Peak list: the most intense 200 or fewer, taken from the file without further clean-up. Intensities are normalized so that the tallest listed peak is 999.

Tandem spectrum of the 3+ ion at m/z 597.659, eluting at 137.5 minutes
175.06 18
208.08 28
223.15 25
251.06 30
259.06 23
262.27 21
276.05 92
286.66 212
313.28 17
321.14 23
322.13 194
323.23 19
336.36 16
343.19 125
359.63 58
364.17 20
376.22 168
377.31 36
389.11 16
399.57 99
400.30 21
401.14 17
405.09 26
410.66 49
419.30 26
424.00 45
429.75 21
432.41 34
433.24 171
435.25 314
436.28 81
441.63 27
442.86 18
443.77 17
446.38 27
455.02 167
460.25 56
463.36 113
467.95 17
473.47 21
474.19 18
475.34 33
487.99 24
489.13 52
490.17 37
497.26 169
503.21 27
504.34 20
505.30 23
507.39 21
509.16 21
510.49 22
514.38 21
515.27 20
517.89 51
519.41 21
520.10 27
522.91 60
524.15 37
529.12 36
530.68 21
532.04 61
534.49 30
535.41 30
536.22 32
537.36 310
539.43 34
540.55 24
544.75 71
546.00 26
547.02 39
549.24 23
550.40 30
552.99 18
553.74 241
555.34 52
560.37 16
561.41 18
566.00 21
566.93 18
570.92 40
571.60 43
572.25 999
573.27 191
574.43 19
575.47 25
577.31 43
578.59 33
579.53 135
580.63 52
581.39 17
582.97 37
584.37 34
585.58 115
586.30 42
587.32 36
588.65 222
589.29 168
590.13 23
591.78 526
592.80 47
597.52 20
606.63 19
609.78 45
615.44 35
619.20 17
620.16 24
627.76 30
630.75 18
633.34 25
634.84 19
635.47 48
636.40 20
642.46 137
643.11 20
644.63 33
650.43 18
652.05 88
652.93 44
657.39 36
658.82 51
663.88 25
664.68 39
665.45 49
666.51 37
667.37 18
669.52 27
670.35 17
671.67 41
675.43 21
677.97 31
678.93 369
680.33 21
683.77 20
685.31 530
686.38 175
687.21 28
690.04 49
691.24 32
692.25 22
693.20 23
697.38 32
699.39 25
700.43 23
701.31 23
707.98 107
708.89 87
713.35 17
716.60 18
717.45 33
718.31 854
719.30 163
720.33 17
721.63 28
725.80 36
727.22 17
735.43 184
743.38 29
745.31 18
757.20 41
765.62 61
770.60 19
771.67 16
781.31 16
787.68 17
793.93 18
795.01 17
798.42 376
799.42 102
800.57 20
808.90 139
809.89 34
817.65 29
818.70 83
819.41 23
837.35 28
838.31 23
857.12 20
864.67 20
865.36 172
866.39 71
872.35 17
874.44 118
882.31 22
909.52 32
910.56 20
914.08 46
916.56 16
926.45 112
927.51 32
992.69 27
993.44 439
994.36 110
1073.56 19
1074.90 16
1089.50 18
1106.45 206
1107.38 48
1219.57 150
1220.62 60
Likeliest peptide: [TMT6plex]-TEEEFQLLHIFR, probability 99%
Elemental formula: C80[13C]4H128N19[15N]O23
Matched intensity: 58%
Bonds covered: 10 of 11
Protein match: NLR family member X1 (NLRX1, Q86UT6)
Location: 459-470
Observed mass: 1789.955 Da
Residues the ladder does not order: T1-E2
Matched peaks: 286.66: y(4)^2 | 322.13: y(2) | 343.19: y(5)^2 | 399.57: y(6)^2 | 433.24: b(5)^2 | 435.25: y(3) | 436.28: y(3) 13C | 460.25: b(2) | 497.26: b(6)^2 | 537.36: y(8)^2 | 553.74: b(7)^2 | 572.25: y(4) | 573.27: y(4) 13C | 589.29: b(3) | 590.13: b(3) 13C | 591.78: p-18^3 | 678.93: b(9)^2 | 685.31: y(5) | 686.38: y(5) 13C | 718.31: b(4) | 719.30: b(4) 13C | 735.43: b(10)^2 | 798.42: y(6) | 799.42: y(6) 13C | 808.90: b(11)^2 | 865.36: b(5) | 866.39: b(5) 13C | 926.45: y(7) | 927.51: y(7) 13C | 993.44: b(6) | 994.36: b(6) 13C | 1106.45: b(7) | 1107.38: b(7) 13C | 1219.57: b(8) | 1220.62: b(8) 13C

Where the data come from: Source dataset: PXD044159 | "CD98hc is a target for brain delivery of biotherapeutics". Organism of origin: Homo sapiens. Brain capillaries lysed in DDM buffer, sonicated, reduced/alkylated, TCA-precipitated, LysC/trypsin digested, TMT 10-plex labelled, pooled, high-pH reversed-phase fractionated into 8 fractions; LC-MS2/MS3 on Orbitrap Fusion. Protease used: trypsin. How were the spectra acquired? On Orbitrap Fusion, using CID. The fragment scans are low resolution (about ±0.5 m/z).